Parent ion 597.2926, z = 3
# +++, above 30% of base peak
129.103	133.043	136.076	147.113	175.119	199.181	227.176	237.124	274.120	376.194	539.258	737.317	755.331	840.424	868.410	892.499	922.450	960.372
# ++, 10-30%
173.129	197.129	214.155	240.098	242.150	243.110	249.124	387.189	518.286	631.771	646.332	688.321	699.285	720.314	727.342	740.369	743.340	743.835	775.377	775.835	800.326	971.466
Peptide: SRYSSSSLFEQLEEK, probability 0.90
Modified residues: none | Elemental formula: C77H120N20O29 | Theoretical neutral mass: 1788.8530 Da | Matched intensity: 37% | Cleavages seen: 6 of 14 | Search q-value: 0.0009 | Species: Mus musculus | Neutral mass: 1788.856 Da
Assignments: y_1-H2O (129.103); immonium Y (136.076); y_1 (147.113); y_3-H2O (387.189); y_4 (518.286); y_5 (646.332); b_7-H2O (737.317); b_7 (755.331); y_6 (775.377); a_8 (840.424); b_8 (868.410); y_7 (922.450)

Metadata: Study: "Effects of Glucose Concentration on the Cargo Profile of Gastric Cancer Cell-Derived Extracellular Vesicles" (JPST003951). Species sampled: Mus musculus. Recorded for this sample: strain: GAN-KP gastric cancer cells; material: extracellular vesicles from conditioned medium. The protease here was trypsin. The peptides were measured on Q Exactive.